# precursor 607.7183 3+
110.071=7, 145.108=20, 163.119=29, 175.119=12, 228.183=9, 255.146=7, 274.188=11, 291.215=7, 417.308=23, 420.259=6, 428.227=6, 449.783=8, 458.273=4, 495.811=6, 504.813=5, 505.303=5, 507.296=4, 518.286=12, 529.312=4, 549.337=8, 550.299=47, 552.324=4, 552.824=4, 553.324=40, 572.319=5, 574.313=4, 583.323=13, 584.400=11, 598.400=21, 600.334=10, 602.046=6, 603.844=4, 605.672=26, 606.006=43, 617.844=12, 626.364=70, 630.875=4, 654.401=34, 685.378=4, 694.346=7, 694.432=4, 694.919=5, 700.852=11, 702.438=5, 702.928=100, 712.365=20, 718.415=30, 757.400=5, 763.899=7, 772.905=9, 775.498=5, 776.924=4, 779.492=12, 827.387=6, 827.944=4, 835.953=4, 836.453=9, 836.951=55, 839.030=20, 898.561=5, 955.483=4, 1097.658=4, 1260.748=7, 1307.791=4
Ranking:
1. (itraq4)-K(itraq4)PPLAQK(itraq4)PSVAPR (prob. 99%)
Elemental formula: C75[13C]9H145N22[15N]3O19 | Monoisotopic mass: 1820.1362 Da | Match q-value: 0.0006 | Protein: Huntingtin-interacting protein 1-related protein (HIP1R, O75146) | Order taken from the database: P3-L4, A5-Q6, S9-A11
Fragment assignments:
110.071=7 <?>, 145.108=20 <whole tag>, 163.119=29 <?>, 175.119=12 <y1>, 228.183=9 <?>, 255.146=7 <y2-NH3>, 274.188=11 <?>, 291.215=7 <?>, 417.308=23 <b1>, 420.259=6 <?>, 428.227=6 <?>, 449.783=8 <y7^2>, 458.273=4 <?>, 495.811=6 <?>, 504.813=5 <y8-H2O^2>, 505.303=5 <y8-NH3^2>, 507.296=4 <int. PPLAQ>, 518.286=12 <?>, 529.312=4 <y5>, 549.337=8 <y9^2>, 550.299=47 <?>, 552.324=4 <?>, 552.824=4 <?>, 553.324=40 <?>, 572.319=5 <?>, 574.313=4 <?>, 583.323=13 <?>, 584.400=11 <?>, 598.400=21 <b7^2>, 600.334=10 <?>, 602.046=6 <parent-NH3^3>, 603.844=4 <?>, 605.672=26 <?>, 606.006=43 <?>, 617.844=12 <?>, 626.364=70 <y6>, 630.875=4 <?>, 654.401=34 <y11^2>, 685.378=4 <?>, 694.346=7 <?>, 694.432=4 <?>, 694.919=5 <?>, 700.852=11 <?>, 702.438=5 <?>, 702.928=100 <y12^2>, 712.365=20 <?>, 718.415=30 <?>, 757.400=5 <?>, 763.899=7 <?>, 772.905=9 <?>, 775.498=5 <b11^2>, 776.924=4 <?>, 779.492=12 <int. PPLAQK(itraq4)>, 827.387=6 <?>, 827.944=4 <?>, 835.953=4 <?>, 836.453=9 <?>, 836.951=55 <?>, 839.030=20 <?>, 898.561=5 <y7>, 955.483=4 <?>, 1097.658=4 <y9>, 1260.748=7 <?>, 1307.791=4 <y11>
Likely co-fragmented peptide: (itraq4)-K(itraq4)WDK(itraq4)DEYEK(itraq4), 3+, precursor 606.33. Ions: y1 at 291.215, y2 at 420.259, y3 at 583.323, y4 at 712.365, b3 at 718.415, y5 at 827.387

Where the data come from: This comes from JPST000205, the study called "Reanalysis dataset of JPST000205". Sample organism: Homo sapiens. Conditions of this sample: strain: HCT116; material: cells; health: colorectal cancer; itraq mix: metastatic clone (116, 117) vs non-metastatic parent clone (114, 115). Proteolysis was carried out with trypsin. Spectra were acquired on LTQ Orbitrap Velos.